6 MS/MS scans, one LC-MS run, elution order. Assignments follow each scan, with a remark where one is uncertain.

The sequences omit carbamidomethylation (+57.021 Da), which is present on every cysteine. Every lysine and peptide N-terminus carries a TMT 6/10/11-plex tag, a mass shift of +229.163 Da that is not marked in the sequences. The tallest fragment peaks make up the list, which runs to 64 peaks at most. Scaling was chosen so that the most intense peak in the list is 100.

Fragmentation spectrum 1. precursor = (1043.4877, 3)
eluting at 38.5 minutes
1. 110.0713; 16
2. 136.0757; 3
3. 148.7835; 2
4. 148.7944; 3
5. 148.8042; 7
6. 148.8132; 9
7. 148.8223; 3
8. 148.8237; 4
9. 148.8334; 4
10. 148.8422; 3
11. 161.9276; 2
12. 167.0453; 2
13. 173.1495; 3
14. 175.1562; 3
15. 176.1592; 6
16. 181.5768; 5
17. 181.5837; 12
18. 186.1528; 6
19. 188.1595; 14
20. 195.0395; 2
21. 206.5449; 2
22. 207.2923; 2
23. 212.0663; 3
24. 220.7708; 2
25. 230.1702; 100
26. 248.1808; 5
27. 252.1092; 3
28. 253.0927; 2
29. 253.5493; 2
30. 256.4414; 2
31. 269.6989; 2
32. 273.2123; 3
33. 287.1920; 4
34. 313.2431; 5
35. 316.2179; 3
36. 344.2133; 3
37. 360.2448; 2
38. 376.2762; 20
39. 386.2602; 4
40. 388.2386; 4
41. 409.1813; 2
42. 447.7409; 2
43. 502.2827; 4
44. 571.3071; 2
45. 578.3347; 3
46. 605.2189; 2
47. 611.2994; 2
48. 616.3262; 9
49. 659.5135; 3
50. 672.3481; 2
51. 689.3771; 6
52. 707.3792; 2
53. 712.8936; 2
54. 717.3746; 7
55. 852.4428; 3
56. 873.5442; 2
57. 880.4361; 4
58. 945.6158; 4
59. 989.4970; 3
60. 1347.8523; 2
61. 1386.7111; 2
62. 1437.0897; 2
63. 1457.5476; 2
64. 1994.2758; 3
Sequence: GTNNTYHNNNS[+79.9663]IKS[+79.9663]QQESDK picked at isotope +2
Probability correct: 70%
Next best: GTNNTYHN[+0.9840]NNS[+79.9663]IKS[+79.9663]QQESDK picked at isotope +1 [5%]
Assigned peaks (top candidate): y(1) = 376.2762, y(3) = 578.3347, y(4) = 707.3792, b(1) = 287.1920, b(2) = 388.2386, b(3) = 502.2827, b(4) = 616.3262, b(5) = 717.3746, b(6) = 880.4361, a(2) = 360.2448, a(5) = 689.3771, a(6) = 852.4428, Imm-H = 110.0713, Imm-Y = 136.0757, tag ion = 230.1702

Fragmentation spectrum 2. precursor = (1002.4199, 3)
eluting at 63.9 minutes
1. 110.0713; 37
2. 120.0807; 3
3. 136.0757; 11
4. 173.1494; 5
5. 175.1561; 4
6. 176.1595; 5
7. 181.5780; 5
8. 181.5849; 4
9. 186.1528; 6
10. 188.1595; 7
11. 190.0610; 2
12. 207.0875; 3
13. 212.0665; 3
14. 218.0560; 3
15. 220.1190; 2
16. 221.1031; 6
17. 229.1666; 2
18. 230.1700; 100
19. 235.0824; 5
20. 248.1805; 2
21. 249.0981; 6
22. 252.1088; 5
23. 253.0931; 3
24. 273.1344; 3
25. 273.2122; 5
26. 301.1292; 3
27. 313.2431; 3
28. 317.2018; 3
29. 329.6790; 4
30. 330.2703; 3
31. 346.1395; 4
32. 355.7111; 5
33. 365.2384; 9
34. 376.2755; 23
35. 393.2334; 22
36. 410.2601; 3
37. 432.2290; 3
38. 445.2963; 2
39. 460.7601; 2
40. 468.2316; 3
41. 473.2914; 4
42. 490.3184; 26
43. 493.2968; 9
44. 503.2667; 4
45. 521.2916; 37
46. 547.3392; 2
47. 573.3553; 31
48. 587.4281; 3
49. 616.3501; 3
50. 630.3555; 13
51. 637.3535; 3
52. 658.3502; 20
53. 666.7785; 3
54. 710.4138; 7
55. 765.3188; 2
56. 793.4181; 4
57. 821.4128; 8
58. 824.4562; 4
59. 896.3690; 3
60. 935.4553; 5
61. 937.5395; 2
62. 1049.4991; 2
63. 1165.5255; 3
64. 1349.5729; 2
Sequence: YQHYNNDS[+79.9663]DNT[+79.9663]FDLNHM[+15.9949]NK picked at isotope +1
Probability correct: 98%
Chemical formula: C116[13C]8H182N32[15N]2O47P2S
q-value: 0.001
Protein match: Uncharacterized protein (PF3D7_1138700, Q8IHX8)
Assigned peaks: y(1) = 376.2755, y(2) = 490.3184, y(3) = 637.3535, b(1) = 393.2334, b(2) = 521.2916, b(3) = 658.3502, b(3)++ = 329.6790, b(4) = 821.4128, b(5) = 935.4553, b(5)++ = 468.2316, b(6) = 1049.4991, y(2)-NH3 = 473.2914, y(3)-CH4SO = 573.3553, y(4)-CH4SO = 710.4138, y(5)-CH4SO = 824.4562, y(6)-CH4SO = 937.5395, a(1) = 365.2384, a(2) = 493.2968, a(3) = 630.3555, a(4) = 793.4181, int NH = 252.1088, int HY-CO = 273.1344, int HY = 301.1292, Imm-H = 110.0713, Imm-F = 120.0807, Imm-Y = 136.0757, tag ion = 230.1700

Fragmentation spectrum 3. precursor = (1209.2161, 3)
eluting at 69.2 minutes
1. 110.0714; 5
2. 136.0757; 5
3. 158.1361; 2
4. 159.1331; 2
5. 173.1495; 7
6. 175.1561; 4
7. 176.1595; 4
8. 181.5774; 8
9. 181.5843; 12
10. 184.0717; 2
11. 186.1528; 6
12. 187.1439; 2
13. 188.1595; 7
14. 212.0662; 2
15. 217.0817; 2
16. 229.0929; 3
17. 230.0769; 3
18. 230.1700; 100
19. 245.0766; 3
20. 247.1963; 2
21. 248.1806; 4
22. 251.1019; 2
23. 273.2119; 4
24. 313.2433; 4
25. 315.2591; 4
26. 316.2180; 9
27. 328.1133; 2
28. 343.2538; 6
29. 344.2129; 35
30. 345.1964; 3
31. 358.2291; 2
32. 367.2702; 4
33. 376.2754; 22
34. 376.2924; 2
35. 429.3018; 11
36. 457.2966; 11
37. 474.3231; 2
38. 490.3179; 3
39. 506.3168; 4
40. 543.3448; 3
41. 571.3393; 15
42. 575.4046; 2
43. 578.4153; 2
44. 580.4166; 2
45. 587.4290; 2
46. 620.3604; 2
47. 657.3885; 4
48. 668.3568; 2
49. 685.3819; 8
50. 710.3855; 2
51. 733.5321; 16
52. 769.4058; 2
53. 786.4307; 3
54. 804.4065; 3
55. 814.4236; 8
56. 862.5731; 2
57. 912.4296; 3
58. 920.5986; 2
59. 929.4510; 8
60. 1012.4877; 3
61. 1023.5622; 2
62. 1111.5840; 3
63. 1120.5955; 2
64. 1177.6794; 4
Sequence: NINNEDTNNDETIDY[+79.9663]DEEGEEEKK picked at isotope +1
Probability correct: 50%
Next best: NINNEDT[+79.9663]NNDETIDYDEEGEEEKK picked at isotope +1 [25%]; NINNEDTNNDET[+79.9663]IDYDEEGEEEKK picked at isotope +1 [10%]
Protein match: RNA-binding protein, putative (PF3D7_0723900, Q8IBL4)
Assigned peaks (top candidate): y(1) = 376.2754, y(2) = 733.5321, y(2)++ = 367.2702, y(3) = 862.5731, y(6) = 1177.6794, b(1) = 344.2129, b(2) = 457.2966, b(3) = 571.3393, b(4) = 685.3819, b(5) = 814.4236, b(6) = 929.4510, b(4)-NH3 = 668.3568, b(6)-NH3 = 912.4296, b(7)-H2O = 1012.4877, a(1) = 316.2180, a(2) = 429.3018, a(3) = 543.3448, a(4) = 657.3885, a(5) = 786.4307, int DT = 217.0817, int NN = 229.0929, int ND = 230.0769, int ED = 245.0766, Imm-Y = 136.0757, tag ion = 230.1700

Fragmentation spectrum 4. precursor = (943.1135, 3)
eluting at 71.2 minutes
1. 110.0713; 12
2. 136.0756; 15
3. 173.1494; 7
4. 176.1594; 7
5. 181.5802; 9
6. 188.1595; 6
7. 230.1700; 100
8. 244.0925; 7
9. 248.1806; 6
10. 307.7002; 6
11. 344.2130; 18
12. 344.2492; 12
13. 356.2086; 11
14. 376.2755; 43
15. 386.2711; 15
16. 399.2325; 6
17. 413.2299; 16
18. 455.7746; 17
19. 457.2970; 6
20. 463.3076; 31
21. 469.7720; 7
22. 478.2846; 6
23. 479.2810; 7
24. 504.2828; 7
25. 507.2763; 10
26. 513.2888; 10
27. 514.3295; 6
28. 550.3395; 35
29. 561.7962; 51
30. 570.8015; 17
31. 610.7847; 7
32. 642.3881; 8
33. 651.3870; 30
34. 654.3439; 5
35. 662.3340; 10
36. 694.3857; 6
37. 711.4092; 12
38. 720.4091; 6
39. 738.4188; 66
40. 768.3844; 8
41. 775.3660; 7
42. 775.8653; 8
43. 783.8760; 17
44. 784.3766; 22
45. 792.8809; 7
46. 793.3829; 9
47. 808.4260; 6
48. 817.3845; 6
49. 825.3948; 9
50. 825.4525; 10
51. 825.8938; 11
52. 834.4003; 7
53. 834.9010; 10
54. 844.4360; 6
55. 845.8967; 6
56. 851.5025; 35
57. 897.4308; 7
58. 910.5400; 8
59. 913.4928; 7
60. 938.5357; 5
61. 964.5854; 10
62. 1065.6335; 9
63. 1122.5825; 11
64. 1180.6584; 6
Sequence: RQQS[+79.9663]NIS[+79.9663]N[+0.9840]SNQDTLLSTSSK
Probability correct: 80%
Next best: RQQS[+79.9663]NIS[+79.9663]NSN[+0.9840]QDTLLSTSSK [5%]
Protein match: Dynamin-like protein (PF3D7_1145400, Q8IHR4)
Assigned peaks (top candidate): y(1) = 376.2755, y(2) = 463.3076, y(3) = 550.3395, y(4) = 651.3870, y(5) = 738.4188, y(6) = 851.5025, y(7) = 964.5854, y(8) = 1065.6335, y(9) = 1180.6584, b(1) = 386.2711, b(2) = 514.3295, b(3) = 642.3881, y(5)-H2O = 720.4091, b(4)-H3PO4 = 711.4092, b(4)-H3PO4++ = 356.2086, b(5)-H3PO4 = 825.4525, b(5)-H3PO4++ = 413.2299, b(6)-H3PO4 = 938.5357, b(6)-H3PO4++ = 469.7720, b(8)-H3PO4++ = 610.7847, int QD = 244.0925, tag ion = 230.1700

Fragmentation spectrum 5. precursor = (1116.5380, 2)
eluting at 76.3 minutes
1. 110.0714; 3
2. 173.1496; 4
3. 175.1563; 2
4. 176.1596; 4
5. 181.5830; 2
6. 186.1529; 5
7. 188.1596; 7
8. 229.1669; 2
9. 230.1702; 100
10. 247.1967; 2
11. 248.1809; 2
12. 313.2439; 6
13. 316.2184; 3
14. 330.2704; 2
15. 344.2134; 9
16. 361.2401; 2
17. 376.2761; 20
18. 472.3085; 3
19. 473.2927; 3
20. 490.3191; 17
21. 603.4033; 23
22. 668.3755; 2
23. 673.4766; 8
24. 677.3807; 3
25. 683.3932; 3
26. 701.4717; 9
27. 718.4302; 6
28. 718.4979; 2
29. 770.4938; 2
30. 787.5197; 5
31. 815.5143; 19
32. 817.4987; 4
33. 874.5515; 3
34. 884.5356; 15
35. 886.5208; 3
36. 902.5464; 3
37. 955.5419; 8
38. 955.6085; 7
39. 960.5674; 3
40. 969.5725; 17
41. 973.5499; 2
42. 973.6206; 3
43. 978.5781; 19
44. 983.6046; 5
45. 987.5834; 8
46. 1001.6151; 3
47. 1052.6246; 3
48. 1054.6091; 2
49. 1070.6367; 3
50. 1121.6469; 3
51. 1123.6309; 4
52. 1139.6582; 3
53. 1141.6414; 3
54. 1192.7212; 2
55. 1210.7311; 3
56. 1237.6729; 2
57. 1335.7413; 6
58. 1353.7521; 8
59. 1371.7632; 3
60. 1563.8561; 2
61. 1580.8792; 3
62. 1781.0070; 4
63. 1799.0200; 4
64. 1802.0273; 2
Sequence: NKNS[+79.9663]VS[+79.9663]S[+79.9663]VDINK
Probability correct: 85%
Chemical formula: C77[13C]12H156N20[15N]3O36P3
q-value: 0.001
Protein match: VAC14 domain-containing protein, putative (PF3D7_1225700, Q8I5G0)
Assigned peaks: y(1) = 376.2761, y(2) = 490.3191, y(3) = 603.4033, y(4) = 718.4302, y(5) = 817.4987, b(1) = 344.2134, b(2) = 701.4717, b(3) = 815.5143, y(2)-H2O = 472.3085, y(2)-NH3 = 473.2927, y(6)-H3PO4 = 886.5208, b(4)-H3PO4 = 884.5356, b(5)-H3PO4 = 983.6046, a(1) = 316.2184, a(2) = 673.4766, a(3) = 787.5197, tag ion = 230.1702

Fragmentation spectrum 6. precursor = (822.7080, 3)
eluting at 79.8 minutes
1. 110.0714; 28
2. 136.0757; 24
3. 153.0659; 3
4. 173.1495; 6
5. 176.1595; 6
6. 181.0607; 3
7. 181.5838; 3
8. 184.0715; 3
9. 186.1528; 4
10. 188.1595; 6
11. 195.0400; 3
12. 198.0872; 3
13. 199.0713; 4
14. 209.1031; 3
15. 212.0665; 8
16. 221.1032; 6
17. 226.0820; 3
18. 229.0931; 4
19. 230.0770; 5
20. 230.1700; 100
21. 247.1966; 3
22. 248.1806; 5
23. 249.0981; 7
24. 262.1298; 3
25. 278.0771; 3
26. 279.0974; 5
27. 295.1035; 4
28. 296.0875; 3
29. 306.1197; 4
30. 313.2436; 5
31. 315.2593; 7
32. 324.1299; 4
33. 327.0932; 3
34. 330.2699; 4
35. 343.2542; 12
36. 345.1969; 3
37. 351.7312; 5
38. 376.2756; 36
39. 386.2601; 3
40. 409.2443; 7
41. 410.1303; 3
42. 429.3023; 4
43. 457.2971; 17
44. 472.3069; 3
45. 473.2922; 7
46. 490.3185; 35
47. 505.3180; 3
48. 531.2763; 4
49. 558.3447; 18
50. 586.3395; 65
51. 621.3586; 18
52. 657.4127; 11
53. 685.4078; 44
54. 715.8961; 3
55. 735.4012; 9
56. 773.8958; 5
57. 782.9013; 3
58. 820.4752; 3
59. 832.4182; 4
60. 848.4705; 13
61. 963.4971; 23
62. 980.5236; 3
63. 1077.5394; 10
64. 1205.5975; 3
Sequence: LNEVYDNQS[+79.9663]EDNNMNK picked at isotope +1
Probability correct: 99%
Chemical formula: C93[13C]8H160N25[15N]2O40PS
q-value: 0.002
Protein match: Ras-related protein Rab-11B (PF3D7_1340700, C0H5G2)
Assigned peaks: y(1) = 376.2756, y(2) = 490.3185, y(3) = 621.3586, y(4) = 735.4012, b(1) = 343.2542, b(2) = 457.2971, b(3) = 586.3395, b(4) = 685.4078, b(5) = 848.4705, b(6) = 963.4971, b(7) = 1077.5394, b(8) = 1205.5975, y(2)-H2O = 472.3069, y(2)-NH3 = 473.2922, y(5)-NH3 = 832.4182, a(1) = 315.2593, a(2) = 429.3023, a(3) = 558.3447, a(4) = 657.4127, a(5) = 820.4752, int NN = 229.0931, int DN = 230.0770, int YD = 279.0974, Imm-Y = 136.0757, tag ion = 230.1700

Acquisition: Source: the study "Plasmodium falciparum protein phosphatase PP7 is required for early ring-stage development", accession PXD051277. organism=Plasmodium falciparum 3D7. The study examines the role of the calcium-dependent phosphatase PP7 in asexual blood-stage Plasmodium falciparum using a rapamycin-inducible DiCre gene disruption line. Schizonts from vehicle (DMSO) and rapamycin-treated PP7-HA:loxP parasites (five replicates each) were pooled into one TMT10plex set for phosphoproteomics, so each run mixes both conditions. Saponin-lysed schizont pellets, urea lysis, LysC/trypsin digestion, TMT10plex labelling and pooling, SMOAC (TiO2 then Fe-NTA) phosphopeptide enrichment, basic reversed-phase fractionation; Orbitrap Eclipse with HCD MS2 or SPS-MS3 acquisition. Enzymatic digestion was performed using trypsin. Note that the data were acquired on Orbitrap Eclipse with HCD fragmentation.